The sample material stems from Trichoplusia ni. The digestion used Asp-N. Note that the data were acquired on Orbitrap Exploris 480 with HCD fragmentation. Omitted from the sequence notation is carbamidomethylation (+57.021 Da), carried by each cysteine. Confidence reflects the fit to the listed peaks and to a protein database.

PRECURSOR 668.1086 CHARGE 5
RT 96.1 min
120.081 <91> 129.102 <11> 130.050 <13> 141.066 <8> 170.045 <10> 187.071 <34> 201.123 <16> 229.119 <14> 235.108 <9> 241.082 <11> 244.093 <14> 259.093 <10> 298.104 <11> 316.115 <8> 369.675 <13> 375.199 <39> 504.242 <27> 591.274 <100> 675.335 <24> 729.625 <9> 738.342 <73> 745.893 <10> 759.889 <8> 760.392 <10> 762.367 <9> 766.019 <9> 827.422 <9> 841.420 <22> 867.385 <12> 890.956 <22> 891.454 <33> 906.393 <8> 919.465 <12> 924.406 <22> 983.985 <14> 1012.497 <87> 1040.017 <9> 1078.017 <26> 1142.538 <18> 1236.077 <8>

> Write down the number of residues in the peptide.
The peptide is 28 residues long.

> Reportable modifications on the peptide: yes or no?
No reportable modification.

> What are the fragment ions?
375.199 -> y3, 504.242 -> y4, 591.274 -> y5, 738.342 -> y6, 369.675 -> y6(2+), 867.385 -> y7, 924.406 -> y8, 229.119 -> b2, 759.889 -> b12(2+), 841.420 -> b13(2+), 890.956 -> b14(2+), 919.465 -> b15(2+), 983.985 -> b16(2+), 1012.497 -> b17(2+), 675.335 -> b17(3+), 1078.017 -> b18(2+), 1142.538 -> b19(2+), 130.050 -> y1-18, 906.393 -> y8-18, 201.123 -> a2, 187.071 -> int(GE), 235.108 -> int(YA), 241.082 -> int(EE-18), 244.093 -> int(GEG), 259.093 -> int(EE), 298.104 -> int(EEG-18), 316.115 -> int(EEG), 120.081 -> imm. F, 760.392 -> b12(2+) 13C, 891.454 -> b14(2+) 13C

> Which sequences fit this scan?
{"DLMYAKRAFVHWYVGEGMEEGEFSEARE": 0.99}

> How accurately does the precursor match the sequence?
m/z (calc) = 668.1076; error = +1.5 ppm.

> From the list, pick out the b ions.
b2, b12, b13, b14, b15, b16, b17, b18 and b19.

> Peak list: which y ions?
y3, y4, y5, y6, y7 and y8.

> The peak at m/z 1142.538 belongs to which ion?
The annotation at m/z 1142.538 is b19(2+), which stands for the first 19 residues (DLMYAKRAFVHWYVGEGME), charge 2+.